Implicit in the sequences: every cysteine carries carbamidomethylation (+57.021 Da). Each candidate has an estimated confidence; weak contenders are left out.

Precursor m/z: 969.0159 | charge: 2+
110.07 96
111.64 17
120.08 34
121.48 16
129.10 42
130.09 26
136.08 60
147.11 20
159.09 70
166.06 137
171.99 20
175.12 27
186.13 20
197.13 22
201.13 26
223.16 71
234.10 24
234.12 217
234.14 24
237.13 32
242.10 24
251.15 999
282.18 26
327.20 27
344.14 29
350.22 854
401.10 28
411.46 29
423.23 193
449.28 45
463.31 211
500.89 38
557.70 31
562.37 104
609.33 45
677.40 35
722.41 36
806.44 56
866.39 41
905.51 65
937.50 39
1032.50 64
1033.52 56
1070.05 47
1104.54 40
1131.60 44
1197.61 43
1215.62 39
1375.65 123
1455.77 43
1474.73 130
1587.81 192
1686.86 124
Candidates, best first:
1. LHVIVDEVYM(+15.99)LSVFEK 99%
Mods: oxidation on M10; Formula: C90H141N19O26S; Calculated monoisotopic mass: 1936.0016 Da; Matched intensity: 76%; Organism: Homo sapiens; Neutral mass: 1936.017 Da; Order not fixed by the main ion series: L1-H2, Y9-M10, S12-V13, F14-E15
Peak labels: [(147.11, "y1"), (423.23, "y3"), (609.33, "y5"), (722.41, "y6"), (1032.50, "y8"), (1375.65, "y11"), (1474.73, "y12"), (1587.81, "y13"), (1686.86, "y14"), (251.15, "b2"), (350.22, "b3"), (463.31, "b4"), (562.37, "b5"), (677.40, "b6"), (806.44, "b7"), (905.51, "b8"), (1215.62, "b10"), (129.10, "y1-H2O"), (130.09, "y1-NH3"), (1197.61, "b10-H2O"), (223.16, "a2"), (201.13, "int. LS"), (237.13, "int. HV"), (110.07, "imm. H"), (120.08, "imm. F"), (136.08, "imm. Y")]

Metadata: Sample species: Homo sapiens. Cleavage enzyme: trypsin. Frag. method: HCD.